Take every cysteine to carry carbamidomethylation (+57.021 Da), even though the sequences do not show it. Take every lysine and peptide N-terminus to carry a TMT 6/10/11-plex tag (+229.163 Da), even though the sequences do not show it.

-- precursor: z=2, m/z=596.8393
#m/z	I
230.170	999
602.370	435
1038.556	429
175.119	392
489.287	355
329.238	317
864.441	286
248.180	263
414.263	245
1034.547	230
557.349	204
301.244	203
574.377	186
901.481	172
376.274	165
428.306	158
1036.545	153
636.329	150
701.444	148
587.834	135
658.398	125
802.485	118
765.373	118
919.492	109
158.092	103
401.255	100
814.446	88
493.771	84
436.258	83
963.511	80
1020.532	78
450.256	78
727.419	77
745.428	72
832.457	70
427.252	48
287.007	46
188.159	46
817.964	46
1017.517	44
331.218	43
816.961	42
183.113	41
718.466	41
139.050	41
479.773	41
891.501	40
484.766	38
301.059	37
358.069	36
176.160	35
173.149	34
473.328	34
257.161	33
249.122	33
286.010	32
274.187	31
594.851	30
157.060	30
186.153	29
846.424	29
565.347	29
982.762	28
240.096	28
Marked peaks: intact tag (230.170) | y1 (175.119) | b1 (329.238) | y8 (864.441) | b3 (557.349) | a1 (301.244) | b7-H2O (901.481) | b2 (428.306) | y6 (636.329) | p-H2O 2+ (587.834) | b4 (658.398) | y7 (765.373) | b7 (919.492) | y1-NH3 (158.092) | b6-H2O (814.446) | b5-H2O (727.419) | b5 (745.428) | b6 (832.457) | a7 (891.501) | y2-NH3 (257.161) | y2 (274.187) | y8-H2O (846.424)
Peptide: VVETSSSVR (firm)
Modified residues: only the fixed ones; Formula: C47[13C]4H90N13[15N]O18; Monoisotopic mass: 1191.6662 Da; Precursor mass error: -1.8 ppm; Bond coverage: 8 of 8; From protein: Kinectin (KTN1, Q86UP2); Precursor neutral mass: 1191.664 Da; Specificity: one end was not made by the enzyme; Stretches of unproven order: none

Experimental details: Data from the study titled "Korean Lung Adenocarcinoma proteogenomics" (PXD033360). This sample is of Homo sapiens origin. Digestion protease: trypsin. Tandem mass spectra were obtained on Q Exactive by means of HCD fragmentation.